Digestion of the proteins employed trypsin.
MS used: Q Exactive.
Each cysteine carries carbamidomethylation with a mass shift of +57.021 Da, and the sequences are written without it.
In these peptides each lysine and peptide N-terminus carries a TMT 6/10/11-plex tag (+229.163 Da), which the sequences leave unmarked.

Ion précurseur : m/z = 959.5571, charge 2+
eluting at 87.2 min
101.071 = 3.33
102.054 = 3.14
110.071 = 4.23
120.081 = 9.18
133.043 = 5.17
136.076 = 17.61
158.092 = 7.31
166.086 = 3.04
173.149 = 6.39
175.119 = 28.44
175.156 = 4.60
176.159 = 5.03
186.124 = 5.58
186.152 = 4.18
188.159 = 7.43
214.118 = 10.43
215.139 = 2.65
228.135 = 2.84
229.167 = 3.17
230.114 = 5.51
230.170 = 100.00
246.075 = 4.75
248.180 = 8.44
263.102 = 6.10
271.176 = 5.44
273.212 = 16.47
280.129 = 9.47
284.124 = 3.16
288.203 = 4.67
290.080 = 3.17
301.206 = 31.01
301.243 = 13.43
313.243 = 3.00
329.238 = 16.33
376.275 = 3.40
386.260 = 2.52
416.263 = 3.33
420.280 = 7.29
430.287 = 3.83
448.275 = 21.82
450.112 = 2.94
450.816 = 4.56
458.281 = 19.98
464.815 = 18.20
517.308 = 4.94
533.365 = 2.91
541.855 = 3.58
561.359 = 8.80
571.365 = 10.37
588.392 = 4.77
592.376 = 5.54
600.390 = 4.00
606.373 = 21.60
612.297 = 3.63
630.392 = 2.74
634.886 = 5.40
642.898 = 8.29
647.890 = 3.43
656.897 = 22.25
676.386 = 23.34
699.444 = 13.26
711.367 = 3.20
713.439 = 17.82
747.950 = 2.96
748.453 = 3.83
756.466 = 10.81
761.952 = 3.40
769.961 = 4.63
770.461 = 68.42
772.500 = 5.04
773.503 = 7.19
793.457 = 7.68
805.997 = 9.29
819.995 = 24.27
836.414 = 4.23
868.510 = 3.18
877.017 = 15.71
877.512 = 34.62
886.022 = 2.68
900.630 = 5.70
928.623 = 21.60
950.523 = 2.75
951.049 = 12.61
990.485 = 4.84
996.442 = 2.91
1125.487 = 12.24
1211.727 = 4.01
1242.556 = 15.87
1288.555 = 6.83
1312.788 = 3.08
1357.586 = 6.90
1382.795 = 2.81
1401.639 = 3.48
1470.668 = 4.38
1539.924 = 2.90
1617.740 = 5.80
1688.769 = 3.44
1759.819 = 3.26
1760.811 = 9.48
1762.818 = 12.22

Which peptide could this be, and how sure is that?
VELKPGETLNVNF - 0.99

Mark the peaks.
intact tag	230.17
b10++	770.46
b11++	820.00
b8++	656.90
b7++	606.37
b4	928.62
b2	458.28
b9++	713.44
b1	329.24
b12++	877.02
a1	301.24
parent-NH3++	951.05
b3	571.37
y2	280.13
imm F	120.08
y2-NH3	263.10
a4	900.63
y9	990.49
y7	836.41
internal ELK	600.39
a2	430.29
internal PGETLN	612.30
b6++	541.86
b8-H2O++	647.89
b10-NH3++	761.95
b12-NH3++	868.51
internal PGE	284.12
imm E	102.05
b8	1312.79
y1	166.09
b10	1539.92

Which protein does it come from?
Complement C3 (C3, Q2UVX4), residues 461 to 473.

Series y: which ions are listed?
y1, y2, y7 and y9.

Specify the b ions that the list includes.
b1, b2, b3, b4, b6, b7, b8, b9, b10, b11 and b12.